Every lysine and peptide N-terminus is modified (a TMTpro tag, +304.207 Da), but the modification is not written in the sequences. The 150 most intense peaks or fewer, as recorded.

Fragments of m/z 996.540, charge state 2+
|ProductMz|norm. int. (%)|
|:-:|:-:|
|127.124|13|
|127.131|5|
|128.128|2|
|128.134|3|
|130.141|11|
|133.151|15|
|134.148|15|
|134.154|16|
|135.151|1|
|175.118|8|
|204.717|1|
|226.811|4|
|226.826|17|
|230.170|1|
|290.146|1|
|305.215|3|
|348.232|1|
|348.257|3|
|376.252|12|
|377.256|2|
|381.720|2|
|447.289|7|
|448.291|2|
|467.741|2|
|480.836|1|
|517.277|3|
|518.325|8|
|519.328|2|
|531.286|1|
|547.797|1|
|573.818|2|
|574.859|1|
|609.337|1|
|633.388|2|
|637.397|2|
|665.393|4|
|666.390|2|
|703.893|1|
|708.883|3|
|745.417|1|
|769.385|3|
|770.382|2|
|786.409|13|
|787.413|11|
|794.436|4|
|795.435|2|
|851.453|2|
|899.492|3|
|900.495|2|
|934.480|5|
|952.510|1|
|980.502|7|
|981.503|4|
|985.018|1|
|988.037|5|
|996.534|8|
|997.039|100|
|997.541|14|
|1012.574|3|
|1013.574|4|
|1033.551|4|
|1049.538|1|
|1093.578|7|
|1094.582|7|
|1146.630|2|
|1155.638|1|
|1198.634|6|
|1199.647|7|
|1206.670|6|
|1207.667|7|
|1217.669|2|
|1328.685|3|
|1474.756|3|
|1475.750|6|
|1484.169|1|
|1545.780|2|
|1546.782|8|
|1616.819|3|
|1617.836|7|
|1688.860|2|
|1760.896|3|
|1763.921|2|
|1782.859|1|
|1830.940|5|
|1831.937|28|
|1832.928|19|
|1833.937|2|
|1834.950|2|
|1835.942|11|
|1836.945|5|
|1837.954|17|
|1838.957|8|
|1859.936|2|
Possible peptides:
1. AAAFEGELIPASQIDR (0.99)
Modified residues: only the fixed ones
Intensity explained: 46%
Bond coverage: 12 of 15
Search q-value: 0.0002
Neutral mass: 1991.065 Da
Fragment matches: 127.124: tag reporter, 127.131: tag reporter, 128.128: tag reporter, 128.134: tag reporter, 130.141: tag reporter, 133.151: tag reporter, 134.148: tag reporter, 134.154: tag reporter, 135.151: tag reporter, 175.118: y1, 290.146: y2, 305.215: cleaved tag, 348.257: a1, 376.252: b1, 377.256: b1 13C, 447.289: b2, 448.291: b2 13C, 518.325: b3, 519.328: b3 13C, 531.286: y4, 637.397: a4, 665.393: b4, 666.390: b4 13C, 769.385: y7-NH3, 770.382: y7-NH3 13C, 786.409: y7, 787.413: y7 13C, 794.436: b5, 795.435: b5 13C, 851.453: b6, 899.492: y8, 900.495: y8 13C, 952.510: a7, 980.502: b7, 981.503: b7 13C, 988.037: precursor-NH3++, 996.534: precursor++, 1012.574: y9, 1013.574: y9 13C, 1093.578: b8, 1094.582: b8 13C, 1198.634: y11, 1199.647: y11 13C, 1206.670: b9, 1207.667: b9 13C, 1474.756: y13, 1545.780: y14, 1616.819: y15

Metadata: Proteolysis was carried out with trypsin. MS/MS acquired on Orbitrap Fusion Lumos.